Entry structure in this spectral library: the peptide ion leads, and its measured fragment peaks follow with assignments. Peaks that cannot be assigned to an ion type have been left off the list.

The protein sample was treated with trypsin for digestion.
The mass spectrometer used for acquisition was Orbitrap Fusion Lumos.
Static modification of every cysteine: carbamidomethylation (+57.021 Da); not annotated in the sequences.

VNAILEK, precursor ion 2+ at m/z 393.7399
389.239:999 y3 | 299.171:679 int NAI | 687.402:630 y6 | 147.113:558 y1 | 258.144:542 y2-H2O | 276.155:542 y2 | 573.359:460 y5 | 214.118:367 b2 | 670.375:366 y6-NH3 | 186.087:293 int NA |
129.102:274 y1-H2O | 502.323:273 y4 | 197.092:257 b2-NH3 | 185.128:211 int AI | 130.086:210 y1-NH3 | 243.133:200 int LE | 158.092:160 int NA-CO | 157.133:151 int AI-CO | 285.155:150 b3 | 298.212:145 int AIL |
412.255:110 int NAIL | 215.139:101 int LE-CO | 186.123:95 a2 | 227.175:93 int IL | 199.180:56 int IL-CO | 356.217:35 int ILE | 427.252:35 int AILE | 381.211:24 b4-NH3 | 102.055:16 imm. E
Probability correct: 99%

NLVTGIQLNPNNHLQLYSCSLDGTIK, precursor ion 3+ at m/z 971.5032
200.139:999 a2 | 1959.948:763 y17 | 228.134:593 b2 | 327.202:409 b3 | 418.264:326 y4 | 1143.532:287 y10 | 1384.666:188 y12 | 2073.999:172 y18 | 2298.111:163 y20-NH3 | 2055.979:121 y18-H2O |
1256.608:120 y11 | 1366.658:118 y12-H2O | 533.291:109 y5 | 893.442:100 y8 | 2485.251:98 y22 | 1497.777:96 y13 | 260.196:90 y2 | 242.149:88 int IQ | 2568.274:87 y23-H2O | 467.263:82 b5-H2O |
201.123:80 y4-NH3++ | 299.171:74 int GIQ | 272.161:73 int TGI | 310.175:73 b3-NH3 | 463.204:69 int PNNH | 704.349:61 int PNNHLQ | 598.356:60 b6 | 400.218:60 int TGIQ | 309.192:57 b3-H2O | 733.410:56 y7 |
576.291:56 int PNNHL | 147.112:53 y1 | 326.146:52 int NPN | 428.251:49 b4 | 101.071:47 imm. Q | 214.154:40 int IQ-CO | 130.086:40 y1-NH3 | 1634.820:38 y14 | 343.234:38 y3-H2O
Probability correct: 99%